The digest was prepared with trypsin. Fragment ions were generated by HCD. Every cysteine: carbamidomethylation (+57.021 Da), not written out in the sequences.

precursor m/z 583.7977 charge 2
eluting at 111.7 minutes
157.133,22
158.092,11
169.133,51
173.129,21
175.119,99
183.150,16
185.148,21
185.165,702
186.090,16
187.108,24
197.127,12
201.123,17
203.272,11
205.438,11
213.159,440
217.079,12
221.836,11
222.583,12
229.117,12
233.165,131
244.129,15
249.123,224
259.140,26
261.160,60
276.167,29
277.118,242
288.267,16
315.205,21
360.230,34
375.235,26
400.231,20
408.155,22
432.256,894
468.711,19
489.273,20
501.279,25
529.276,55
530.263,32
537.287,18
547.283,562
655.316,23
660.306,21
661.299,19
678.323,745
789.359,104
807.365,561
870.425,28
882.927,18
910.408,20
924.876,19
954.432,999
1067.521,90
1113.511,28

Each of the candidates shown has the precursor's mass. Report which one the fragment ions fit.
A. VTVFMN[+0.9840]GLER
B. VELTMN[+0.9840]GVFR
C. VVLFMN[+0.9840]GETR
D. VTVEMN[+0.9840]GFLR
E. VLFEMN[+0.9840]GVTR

Answer: E (VLFEMN[+0.9840]GVTR). b and y ions matched to peaks: 3 for A, 3 for B, 3 for C, 3 for D and 12 for E.

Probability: 99%
Explained peaks:
y8: 954.432
y4: 432.256
y6: 678.323
a2: 185.165
y5: 547.283
y7: 807.365
b2: 213.159
internal FE: 277.118
internal FE-CO: 249.123
internal LF-CO: 233.165
y7-H2O: 789.359
y1: 175.119
y9: 1067.521
internal LF: 261.160
y5-H2O: 529.276
b3: 360.230
y2: 276.167
y3: 375.235
y2-NH3: 259.140
y6-H2O: 660.306
internal VT-CO: 173.129
b4: 489.273
y6-NH3: 661.299
y8-H2O^2+: 468.711
internal VT: 201.123
y1-NH3: 158.092